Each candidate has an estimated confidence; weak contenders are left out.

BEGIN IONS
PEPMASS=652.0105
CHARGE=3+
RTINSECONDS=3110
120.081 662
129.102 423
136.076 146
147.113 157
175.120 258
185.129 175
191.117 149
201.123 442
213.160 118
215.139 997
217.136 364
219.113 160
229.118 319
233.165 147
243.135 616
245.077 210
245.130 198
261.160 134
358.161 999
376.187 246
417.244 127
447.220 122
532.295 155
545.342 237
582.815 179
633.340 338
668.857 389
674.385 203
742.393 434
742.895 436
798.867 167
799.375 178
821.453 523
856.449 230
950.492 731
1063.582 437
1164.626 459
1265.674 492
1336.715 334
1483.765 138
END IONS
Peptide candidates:
1) IEDIFATTLEFEKLER [near certain, 99%]
Mods: none
Formula: C89H140N20O29
Precursor mass error: +0.1 ppm
Measured neutral mass: 1953.010 Da
Order taken from the database: I1-E2, L14-E15
Peak annotations:
m/z 120.081: imm. F
m/z 175.120: y1
m/z 191.117: internal-FA-CO
m/z 201.123: internal-DI-CO
m/z 215.139: a2
m/z 219.113: internal-FA
m/z 229.118: internal-DI
m/z 233.165: internal-IF-CO
m/z 243.135: b2
m/z 245.077: internal-ED
m/z 261.160: internal-IF
m/z 358.161: b3
m/z 376.187: internal-DIF
m/z 417.244: y3
m/z 447.220: internal-DIFA
m/z 532.295: y8^2+
m/z 545.342: y4
m/z 582.815: y9^2+
m/z 633.340: y10^2+
m/z 668.857: y11^2+
m/z 674.385: y5
m/z 742.393: y12^2+
m/z 742.895: y12^2+ iso1
m/z 821.453: y6
m/z 856.449: y14^2+
m/z 950.492: y7
m/z 1063.582: y8
m/z 1164.626: y9
m/z 1265.674: y10
m/z 1336.715: y11
m/z 1483.765: y12

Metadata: Sample details: run type: standard. Fragmentation type: HCD. The peptides are synthetic standards.